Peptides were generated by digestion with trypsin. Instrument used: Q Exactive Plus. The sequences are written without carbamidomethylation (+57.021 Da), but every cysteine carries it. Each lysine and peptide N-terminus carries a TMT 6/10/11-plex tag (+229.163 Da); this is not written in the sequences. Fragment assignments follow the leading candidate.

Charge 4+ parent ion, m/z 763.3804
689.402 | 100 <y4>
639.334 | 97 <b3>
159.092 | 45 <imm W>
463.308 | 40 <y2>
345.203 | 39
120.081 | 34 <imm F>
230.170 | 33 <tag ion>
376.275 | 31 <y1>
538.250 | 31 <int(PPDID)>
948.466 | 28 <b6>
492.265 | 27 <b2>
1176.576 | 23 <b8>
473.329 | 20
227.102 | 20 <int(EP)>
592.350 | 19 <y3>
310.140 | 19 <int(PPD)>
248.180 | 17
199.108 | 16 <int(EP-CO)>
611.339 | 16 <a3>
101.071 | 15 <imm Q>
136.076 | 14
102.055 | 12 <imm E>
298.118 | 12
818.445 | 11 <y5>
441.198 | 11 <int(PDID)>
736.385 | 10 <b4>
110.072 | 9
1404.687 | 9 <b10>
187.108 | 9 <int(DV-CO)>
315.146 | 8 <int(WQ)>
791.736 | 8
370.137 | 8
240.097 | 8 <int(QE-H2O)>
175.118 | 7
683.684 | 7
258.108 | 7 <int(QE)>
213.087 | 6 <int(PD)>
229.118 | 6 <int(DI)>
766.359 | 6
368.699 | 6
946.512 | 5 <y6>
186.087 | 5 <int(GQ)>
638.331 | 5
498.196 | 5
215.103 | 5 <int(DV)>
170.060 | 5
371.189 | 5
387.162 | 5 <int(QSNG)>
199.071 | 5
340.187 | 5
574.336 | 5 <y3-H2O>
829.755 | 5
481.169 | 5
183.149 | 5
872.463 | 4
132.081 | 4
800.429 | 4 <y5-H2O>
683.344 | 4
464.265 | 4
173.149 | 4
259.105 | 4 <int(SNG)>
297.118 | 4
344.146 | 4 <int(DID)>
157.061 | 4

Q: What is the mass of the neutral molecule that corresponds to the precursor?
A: 3049.492 Da, found by subtracting 1.00728 from the m/z and multiplying the difference by 4.

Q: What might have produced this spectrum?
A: DFFPPDIDVEWQSNGQQEPESK
Match confidence: strong, 90%
Could also be: -

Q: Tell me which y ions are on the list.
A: y1, y2, y3, y4, y5 and y6.